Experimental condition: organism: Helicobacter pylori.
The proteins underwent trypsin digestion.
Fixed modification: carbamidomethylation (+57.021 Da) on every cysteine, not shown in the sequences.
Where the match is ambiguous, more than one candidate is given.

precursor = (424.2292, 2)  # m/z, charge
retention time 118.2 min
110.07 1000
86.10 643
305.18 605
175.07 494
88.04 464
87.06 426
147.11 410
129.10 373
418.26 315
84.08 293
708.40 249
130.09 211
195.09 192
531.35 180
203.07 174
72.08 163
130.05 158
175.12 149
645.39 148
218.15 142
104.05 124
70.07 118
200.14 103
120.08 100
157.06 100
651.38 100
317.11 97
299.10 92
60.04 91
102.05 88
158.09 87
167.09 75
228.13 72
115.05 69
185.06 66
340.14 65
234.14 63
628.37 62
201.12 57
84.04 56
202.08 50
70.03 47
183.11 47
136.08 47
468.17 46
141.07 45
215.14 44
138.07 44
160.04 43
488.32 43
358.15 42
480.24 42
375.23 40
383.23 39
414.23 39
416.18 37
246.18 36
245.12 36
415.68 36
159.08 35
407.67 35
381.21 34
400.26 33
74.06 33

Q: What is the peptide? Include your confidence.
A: DSNLISAK - 99%

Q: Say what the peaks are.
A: L/I immonium 86.10; y3 305.18; a2 175.07; a1 88.04; N immonium 87.06; y1 147.11; y1-H2O 129.10; y4 418.26; K-NH3 immonium 84.08; y1-NH3 130.09; y5 531.35; b2 203.07; y6 645.39; y2 218.15; y2-H2O 200.14; b3 317.11; b3-H2O 299.10; S immonium 60.04; internal NL 228.13; b2-H2O 185.06; y6-NH3 628.37; y2-NH3 201.12; internal SN 202.08; internal SA-H2O 141.07; internal SA 159.08; y4-H2O 400.26
Likely co-fragmented peptide: HGYILSR, 2+, precursor 423.23. Ions: y1 175.12; b2 195.09; b3 358.15; y3 375.23; y4 488.32; y5 651.38; y6 708.40